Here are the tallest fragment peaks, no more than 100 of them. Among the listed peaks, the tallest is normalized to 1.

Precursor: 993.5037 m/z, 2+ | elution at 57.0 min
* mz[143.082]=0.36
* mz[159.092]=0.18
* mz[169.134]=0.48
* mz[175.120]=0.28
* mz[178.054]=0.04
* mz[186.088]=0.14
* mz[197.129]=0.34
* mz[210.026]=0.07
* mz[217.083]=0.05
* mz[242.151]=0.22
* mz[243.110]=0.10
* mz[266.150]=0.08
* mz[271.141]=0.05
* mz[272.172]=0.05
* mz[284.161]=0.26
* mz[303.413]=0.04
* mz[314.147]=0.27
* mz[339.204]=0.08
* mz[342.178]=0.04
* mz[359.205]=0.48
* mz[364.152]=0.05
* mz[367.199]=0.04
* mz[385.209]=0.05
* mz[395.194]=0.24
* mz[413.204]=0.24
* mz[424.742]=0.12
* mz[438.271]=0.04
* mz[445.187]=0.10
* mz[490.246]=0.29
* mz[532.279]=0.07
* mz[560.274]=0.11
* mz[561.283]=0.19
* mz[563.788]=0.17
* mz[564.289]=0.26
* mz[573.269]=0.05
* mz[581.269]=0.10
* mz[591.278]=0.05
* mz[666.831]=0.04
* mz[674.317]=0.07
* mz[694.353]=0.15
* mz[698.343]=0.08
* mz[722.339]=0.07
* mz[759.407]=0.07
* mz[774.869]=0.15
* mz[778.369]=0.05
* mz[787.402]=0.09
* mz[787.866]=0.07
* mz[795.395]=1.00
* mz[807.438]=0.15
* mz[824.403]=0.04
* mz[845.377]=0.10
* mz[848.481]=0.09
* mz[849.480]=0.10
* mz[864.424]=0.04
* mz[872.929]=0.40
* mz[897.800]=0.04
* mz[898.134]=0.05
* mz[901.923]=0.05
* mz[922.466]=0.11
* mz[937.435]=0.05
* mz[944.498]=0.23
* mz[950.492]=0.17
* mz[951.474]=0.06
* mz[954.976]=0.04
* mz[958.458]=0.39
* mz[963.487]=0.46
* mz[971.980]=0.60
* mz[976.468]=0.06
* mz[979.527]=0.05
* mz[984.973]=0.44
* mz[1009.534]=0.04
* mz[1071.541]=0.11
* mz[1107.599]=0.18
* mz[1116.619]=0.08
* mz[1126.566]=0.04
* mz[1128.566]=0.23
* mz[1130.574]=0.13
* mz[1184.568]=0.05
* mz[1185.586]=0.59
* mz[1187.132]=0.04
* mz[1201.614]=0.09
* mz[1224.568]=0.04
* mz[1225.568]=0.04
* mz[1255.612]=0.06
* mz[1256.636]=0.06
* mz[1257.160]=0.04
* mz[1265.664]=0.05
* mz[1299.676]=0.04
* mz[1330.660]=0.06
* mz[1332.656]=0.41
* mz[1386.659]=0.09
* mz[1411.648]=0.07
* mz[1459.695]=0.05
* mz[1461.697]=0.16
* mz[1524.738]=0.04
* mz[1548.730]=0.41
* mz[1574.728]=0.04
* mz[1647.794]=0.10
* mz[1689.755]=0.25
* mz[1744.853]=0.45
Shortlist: {"(carb)-VVPVSEFGGLYPHAMPSR": "probable"}
Modifications: carbamylation on the N-terminus; Backbone bonds with an ion: 16 of 17; From protein: 2-methylcitrate dehydratase (prpD, A0A0S4KNH1); Position in protein: 386-403; Species: Candidatus Nitrospira; Precursor neutral mass: 1984.993 Da
Assignments: 175.12 [y1+], 359.21 [y3+], 490.25 [y4+], 561.28 [y5+], 698.34 [y6+], 795.40 [y7+], 958.46 [y8+], 1071.54 [y9+], 1128.57 [y10+], 1185.59 [y11+], 1332.66 [y12+], 666.83 [y12++], 1461.70 [y13+], 1548.73 [y14+], 774.87 [y14++], 1647.79 [y15+], 824.40 [y15++], 1744.85 [y16+], 872.93 [y16++], 922.47 [y17++], 143.08 [b1+], 242.15 [b2+], 339.20 [b3+], 438.27 [b4+], 342.18 [y3-NH3+], 778.37 [y7-NH3+], 864.42 [y16-NH3++], 169.13 [int(VP-CO)], 197.13 [int(VP)], 217.08 [int(SE)], 266.15 [int(PVS-H2O)], 284.16 [int(PVS)], 364.15 [int(SEF)], 413.20 [int(PVSE)], 560.27 [int(PVSEF)]

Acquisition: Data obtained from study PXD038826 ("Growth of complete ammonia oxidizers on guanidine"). Organism(s): Candidatus Nitrospira inopinata. The protease used was trypsin. Run on Q Exactive HF, fragmented with HCD.